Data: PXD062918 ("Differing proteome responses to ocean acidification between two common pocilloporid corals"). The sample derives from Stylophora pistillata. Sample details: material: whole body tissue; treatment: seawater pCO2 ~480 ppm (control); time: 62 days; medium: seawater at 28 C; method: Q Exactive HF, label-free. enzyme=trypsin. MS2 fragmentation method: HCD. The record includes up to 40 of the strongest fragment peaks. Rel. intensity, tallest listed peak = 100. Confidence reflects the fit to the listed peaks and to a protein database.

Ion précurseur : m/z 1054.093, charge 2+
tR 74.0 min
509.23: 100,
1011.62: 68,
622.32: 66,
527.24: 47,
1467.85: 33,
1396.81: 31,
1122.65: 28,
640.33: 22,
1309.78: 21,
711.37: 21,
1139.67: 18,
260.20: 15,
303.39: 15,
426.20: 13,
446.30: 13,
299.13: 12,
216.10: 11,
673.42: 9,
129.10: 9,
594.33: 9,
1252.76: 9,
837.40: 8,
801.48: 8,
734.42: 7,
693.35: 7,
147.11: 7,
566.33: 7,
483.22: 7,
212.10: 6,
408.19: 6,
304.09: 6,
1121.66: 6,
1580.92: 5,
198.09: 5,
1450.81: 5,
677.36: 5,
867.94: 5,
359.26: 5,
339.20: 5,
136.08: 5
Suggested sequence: [Gln->pyro-Glu]-QVSQTIASGIQPIQNLSVLK
How sure: secure, 99%
Modified residues: cyclisation to pyroglutamate on the N-terminus
Elemental formula: C93H159N25O30
Calculated monoisotopic mass: 2106.1685 Da
Cleavages seen: 14 of 19
Protein match: Maleylacetoacetate isomerase (Gstz1, A0A2B4RSW6)
Precursor neutral mass: 2106.171 Da
Peak annotations:
509.23: 100 [b5-18],
1011.62: 68 [y9],
622.32: 66 [b6-18],
527.24: 47 [b5],
1467.85: 33 [y14],
1396.81: 31 [y13],
1122.65: 28 [y10-17],
640.33: 22 [b6],
1309.78: 21 [y12],
711.37: 21 [b7],
1139.67: 18 [y10],
260.20: 15 [y2],
303.39: 15 [none],
426.20: 13 [b4],
446.30: 13 [y4],
299.13: 12 [none],
216.10: 11 [internal-SQ],
673.42: 9 [y6],
129.10: 9 [y1-18],
594.33: 9 [none],
1252.76: 9 [y11],
837.40: 8 [none],
801.48: 8 [y7],
734.42: 7 [none],
693.35: 7 [b7-18],
147.11: 7 [y1],
566.33: 7 [internal-PIQNL],
483.22: 7 [none],
212.10: 6 [none],
408.19: 6 [b4-18],
304.09: 6 [none],
1121.66: 6 [y10-18],
1580.92: 5 [none],
198.09: 5 [internal-SQ-18],
1450.81: 5 [y14-17],
677.36: 5 [none],
867.94: 5 [none],
359.26: 5 [y3],
339.20: 5 [internal-IQP],
136.08: 5 [none]